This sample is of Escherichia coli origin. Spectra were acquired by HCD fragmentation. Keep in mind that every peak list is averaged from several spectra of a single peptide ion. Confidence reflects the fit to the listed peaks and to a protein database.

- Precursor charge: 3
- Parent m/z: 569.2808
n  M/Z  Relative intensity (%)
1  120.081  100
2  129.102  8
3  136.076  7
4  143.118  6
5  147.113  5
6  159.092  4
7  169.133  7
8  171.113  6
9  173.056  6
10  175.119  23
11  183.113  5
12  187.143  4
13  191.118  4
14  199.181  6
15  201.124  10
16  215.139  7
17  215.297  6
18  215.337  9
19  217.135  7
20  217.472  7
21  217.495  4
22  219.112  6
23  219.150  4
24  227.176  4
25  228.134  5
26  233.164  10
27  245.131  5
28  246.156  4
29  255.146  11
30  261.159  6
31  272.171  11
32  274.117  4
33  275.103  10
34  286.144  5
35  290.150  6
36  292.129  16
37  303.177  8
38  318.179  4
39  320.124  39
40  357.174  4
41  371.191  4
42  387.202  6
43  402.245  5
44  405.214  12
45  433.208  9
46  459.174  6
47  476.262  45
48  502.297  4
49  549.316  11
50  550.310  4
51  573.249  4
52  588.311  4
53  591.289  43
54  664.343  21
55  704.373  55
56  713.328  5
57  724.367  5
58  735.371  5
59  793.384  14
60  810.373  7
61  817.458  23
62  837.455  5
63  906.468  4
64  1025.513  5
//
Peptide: IDDIDLN[Deamidated]LEDFVQR [0.99]
Mods: deamidation on N7
Formula: C74H116N18O28
Calculated mass: 1704.8206 Da
Share of listed intensity explained: 28%
From protein: Methionine--tRNA ligase (metG, P00959)
Residues: 368-381
Labelled peaks: 120.081: imm(F) | 175.119: y1 | 201.124: a2 | 303.177: y2 | 402.245: y3 | 459.174: int(DDID) | 549.316: y4 | 664.343: y5 | 793.384: y6 | 906.468: y7